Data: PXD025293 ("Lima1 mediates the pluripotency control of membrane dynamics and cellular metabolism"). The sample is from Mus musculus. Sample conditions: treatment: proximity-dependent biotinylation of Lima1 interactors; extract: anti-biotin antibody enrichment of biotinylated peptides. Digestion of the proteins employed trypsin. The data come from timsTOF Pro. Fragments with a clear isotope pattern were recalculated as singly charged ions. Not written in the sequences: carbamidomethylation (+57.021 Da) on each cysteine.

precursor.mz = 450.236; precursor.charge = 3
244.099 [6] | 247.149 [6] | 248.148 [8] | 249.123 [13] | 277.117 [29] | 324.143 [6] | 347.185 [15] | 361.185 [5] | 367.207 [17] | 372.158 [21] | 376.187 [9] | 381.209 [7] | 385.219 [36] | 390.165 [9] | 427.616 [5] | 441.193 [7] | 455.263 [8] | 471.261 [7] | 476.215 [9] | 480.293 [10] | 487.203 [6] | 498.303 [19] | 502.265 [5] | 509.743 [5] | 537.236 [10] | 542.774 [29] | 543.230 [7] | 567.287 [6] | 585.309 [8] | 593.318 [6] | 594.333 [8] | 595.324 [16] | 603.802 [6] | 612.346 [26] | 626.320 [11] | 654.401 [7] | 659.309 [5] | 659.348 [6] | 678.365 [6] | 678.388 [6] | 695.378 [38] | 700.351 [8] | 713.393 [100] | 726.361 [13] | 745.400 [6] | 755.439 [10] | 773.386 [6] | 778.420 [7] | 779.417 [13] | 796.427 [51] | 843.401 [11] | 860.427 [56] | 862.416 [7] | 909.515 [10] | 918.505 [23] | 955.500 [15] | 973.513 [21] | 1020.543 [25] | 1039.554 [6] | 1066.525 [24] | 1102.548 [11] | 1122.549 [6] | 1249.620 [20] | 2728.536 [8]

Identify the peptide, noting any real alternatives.
VFELM[Oxidation]TNLHTK (0.99)

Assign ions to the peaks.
{"int FE-CO": 249.123, "int FE": 277.117, "y3-H2O": 367.207, "b3": 376.187, "y3": 385.219, "b4-H2O": 471.261, "int LM[Oxidation]TN": 476.215, "y4-H2O": 480.293, "y4": 498.303, "int FELM[Oxidation]": 537.236, "y9-H2O++": 542.774, "y5-H2O": 594.333, "y5-NH3": 595.324, "y5": 612.346, "y6-H2O": 695.378, "y6": 713.393, "y7-CH4SO": 796.427, "y7-NH3": 843.401, "y7": 860.427, "y8-CH4SO": 909.515, "y8-H2O": 955.500, "y8": 973.513, "y9": 1102.548, "y10": 1249.620}